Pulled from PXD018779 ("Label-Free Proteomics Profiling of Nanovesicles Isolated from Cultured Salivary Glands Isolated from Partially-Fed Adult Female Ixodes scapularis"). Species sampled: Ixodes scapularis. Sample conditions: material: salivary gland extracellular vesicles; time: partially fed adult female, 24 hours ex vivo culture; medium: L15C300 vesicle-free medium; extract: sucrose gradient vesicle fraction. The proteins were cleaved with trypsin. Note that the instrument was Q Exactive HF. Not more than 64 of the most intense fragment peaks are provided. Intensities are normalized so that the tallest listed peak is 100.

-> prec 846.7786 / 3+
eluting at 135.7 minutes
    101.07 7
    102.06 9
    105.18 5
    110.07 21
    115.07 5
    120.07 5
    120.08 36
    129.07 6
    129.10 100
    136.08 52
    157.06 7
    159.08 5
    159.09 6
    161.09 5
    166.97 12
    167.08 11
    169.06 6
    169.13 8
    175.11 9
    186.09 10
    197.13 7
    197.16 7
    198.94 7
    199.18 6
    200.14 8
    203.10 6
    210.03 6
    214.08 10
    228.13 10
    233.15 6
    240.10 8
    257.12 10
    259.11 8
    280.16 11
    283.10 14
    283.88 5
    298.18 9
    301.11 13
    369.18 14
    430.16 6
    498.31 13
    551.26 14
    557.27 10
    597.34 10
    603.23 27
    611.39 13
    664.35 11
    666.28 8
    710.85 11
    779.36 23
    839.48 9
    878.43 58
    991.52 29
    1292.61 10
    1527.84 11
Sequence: LGEHNIDVLEGNEQFINAAKIIT (90%)
Modifications: none; Chemical formula: C112H180N30O37; Calculated monoisotopic mass: 2537.3126 Da; Matched intensity: 36%; Species: Sus scrofa; Neutral mass: 2537.314 Da; Specificity: one end was not made by the enzyme; Order not fixed by the main ion series: L1-N5, E10-E13, Q14-I21
Labelled peaks: y1 = 120.07 | y2 = 233.15 | b5 = 551.26 | b6 = 664.35 | b7 = 779.36 | b8 = 878.43 | b9 = 991.52 | b13++ = 710.85 | y1-H2O = 102.06 | int NAA = 257.12 | int EGN-H2O = 283.10 | int EGN = 301.11 | int EGNE = 430.16 | imm Q = 101.07 | imm H = 110.07 | imm F = 120.08